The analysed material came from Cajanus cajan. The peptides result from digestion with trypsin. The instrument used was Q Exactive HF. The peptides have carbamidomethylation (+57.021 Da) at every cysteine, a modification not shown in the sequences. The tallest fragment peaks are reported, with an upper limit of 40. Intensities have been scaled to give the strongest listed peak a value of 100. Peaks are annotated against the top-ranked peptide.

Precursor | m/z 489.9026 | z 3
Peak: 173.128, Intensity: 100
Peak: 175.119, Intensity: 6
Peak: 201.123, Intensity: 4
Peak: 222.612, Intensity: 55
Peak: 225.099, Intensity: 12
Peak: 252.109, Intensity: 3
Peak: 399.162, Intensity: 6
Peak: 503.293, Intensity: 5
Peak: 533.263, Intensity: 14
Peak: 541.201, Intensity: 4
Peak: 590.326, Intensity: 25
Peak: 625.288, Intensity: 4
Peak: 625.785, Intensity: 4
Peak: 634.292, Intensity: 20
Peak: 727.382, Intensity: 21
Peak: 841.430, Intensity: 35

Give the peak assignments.
| m/z | ion |
|---|---|
| 175.119 | y1 |
| 503.293 | y4 |
| 590.326 | y5 |
| 727.382 | y6 |
| 841.430 | y7 |
| 533.263 | y9^2+ |
| 634.292 | y11^2+ |
| 201.123 | b2 |
| 625.288 | y11-18^2+ |
| 625.785 | y11-17^2+ |
| 173.128 | a2 |
| 225.099 | SH internal |
| 252.109 | HN internal |

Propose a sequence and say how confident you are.
SISDSHNHSSLQR
Match probability: 0.99

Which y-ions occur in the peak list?
y1, y4, y5, y6, y7, y9 and y11.

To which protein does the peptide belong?
Ethanolamine-phosphate cytidylyltransferase (KK1_036219, A0A151RIK4), residues 155 to 167.